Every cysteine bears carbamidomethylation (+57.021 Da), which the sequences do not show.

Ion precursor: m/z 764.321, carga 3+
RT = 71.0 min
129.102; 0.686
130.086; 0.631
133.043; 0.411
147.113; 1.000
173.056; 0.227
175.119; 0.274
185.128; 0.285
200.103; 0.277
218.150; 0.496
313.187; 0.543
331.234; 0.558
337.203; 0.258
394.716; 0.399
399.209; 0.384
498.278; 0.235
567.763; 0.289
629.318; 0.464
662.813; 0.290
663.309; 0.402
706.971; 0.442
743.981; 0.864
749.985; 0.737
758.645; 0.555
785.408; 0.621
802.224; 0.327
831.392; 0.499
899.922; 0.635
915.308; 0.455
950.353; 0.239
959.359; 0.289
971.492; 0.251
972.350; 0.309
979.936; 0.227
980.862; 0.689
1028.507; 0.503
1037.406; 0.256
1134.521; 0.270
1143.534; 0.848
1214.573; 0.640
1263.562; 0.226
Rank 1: (+43.01)-ECCHGDLLECADDRADLAK 0.90
Molecular formula: C89H143N29O36S3
Bond coverage: 13 of 18
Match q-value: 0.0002
Precursor neutral mass: 2289.941 Da
Residues whose order the peaks leave open: G5-D6, C10-D12, R14-D16
Ions assigned:
129.102; 0.686 "y1-H2O"
130.086; 0.631 "y1-NH3"
133.043; 0.411 "imm C(cam)"
147.113; 1.000 "y1"
173.056; 0.227 "b1"
175.119; 0.274 "?"
185.128; 0.285 "internal LA"
200.103; 0.277 "?"
218.150; 0.496 "y2"
313.187; 0.543 "?"
331.234; 0.558 "y3"
337.203; 0.258 "y6++"
394.716; 0.399 "y7++"
399.209; 0.384 "?"
498.278; 0.235 "?"
567.763; 0.289 "y10++"
629.318; 0.464 "?"
662.813; 0.290 "?"
663.309; 0.402 "?"
706.971; 0.442 "y18+++"
743.981; 0.864 "?"
749.985; 0.737 "?"
758.645; 0.555 "parent-NH3+++"
785.408; 0.621 "?"
802.224; 0.327 "b6"
831.392; 0.499 "y15++"
899.922; 0.635 "y16++"
915.308; 0.455 "b7"
950.353; 0.239 "?"
959.359; 0.289 "?"
971.492; 0.251 "?"
972.350; 0.309 "b16-NH3++"
979.936; 0.227 "y17++"
980.862; 0.689 "b16++"
1028.507; 0.503 "?"
1037.406; 0.256 "b17++"
1134.521; 0.270 "y10"
1143.534; 0.848 "?"
1214.573; 0.640 "?"
1263.562; 0.226 "y11"

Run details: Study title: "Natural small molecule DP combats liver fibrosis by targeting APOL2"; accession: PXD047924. Organism(s): Homo sapiens. Proteins were proteolysed with trypsin. Data were collected with HCD fragmentation on Q Exactive.